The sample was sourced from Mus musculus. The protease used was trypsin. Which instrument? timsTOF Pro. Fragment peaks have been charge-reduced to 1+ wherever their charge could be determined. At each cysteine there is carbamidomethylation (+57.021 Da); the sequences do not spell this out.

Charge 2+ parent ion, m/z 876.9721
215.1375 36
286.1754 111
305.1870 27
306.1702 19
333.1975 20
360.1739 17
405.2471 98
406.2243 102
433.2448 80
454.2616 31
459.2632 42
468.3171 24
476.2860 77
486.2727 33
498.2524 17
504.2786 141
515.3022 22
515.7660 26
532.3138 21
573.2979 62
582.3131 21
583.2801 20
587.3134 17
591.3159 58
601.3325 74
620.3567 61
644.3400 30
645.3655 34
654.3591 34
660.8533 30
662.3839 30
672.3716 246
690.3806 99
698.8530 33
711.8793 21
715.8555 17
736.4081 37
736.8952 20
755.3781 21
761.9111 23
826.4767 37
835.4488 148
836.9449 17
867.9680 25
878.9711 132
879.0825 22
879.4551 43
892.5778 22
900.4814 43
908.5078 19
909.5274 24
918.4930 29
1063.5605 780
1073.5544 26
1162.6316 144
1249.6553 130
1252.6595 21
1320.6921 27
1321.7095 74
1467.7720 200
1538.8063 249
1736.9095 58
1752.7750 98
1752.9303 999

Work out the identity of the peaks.
305.1870 [y3 +TGK], 406.2243 [y4 +T], 620.3567 [y5 +K(hib)], 835.4488 [y7 +TN], 1063.5605 [y9 +DL], 1162.6316 [y10 +V], 1249.6553 [y11 +S], 1320.6921 [y12 +A], 660.8533 [y12^2+], 1467.7720 [y13 +F], 1538.8063 [y14 +A], 215.1375 [b2 +TL], 286.1754 [b3 +A], 433.2448 [b4 +F], 504.2786 [b5 +A], 591.3159 [b6 +S], 690.3806 [b7 +V], 918.4930 [b9 +DL], 486.2727 [b5-18], 573.2979 [b6-18], 672.3716 [b7-18], 900.4814 [b9-18], 405.2471 [a4], 476.2860 [a5], 662.3839 [a7], 867.9680 [p-18^2+], 1752.9303 [p]

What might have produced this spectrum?
TLAFASVDLTNK(hib)TTGK
Certainty: strong, 90%

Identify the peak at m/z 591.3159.
The peak at m/z 591.3159 belongs to b6, i.e. the first 6 residues (TLAFAS), charge 1+.

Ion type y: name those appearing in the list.
y3, y4, y5, y7, y9, y10, y11, y12, y13 and y14.

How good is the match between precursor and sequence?
Compared with the calculated m/z (876.9725), the error amounts to -0.5 ppm.

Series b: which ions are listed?
b2, b3, b4, b5, b6, b7 and b9.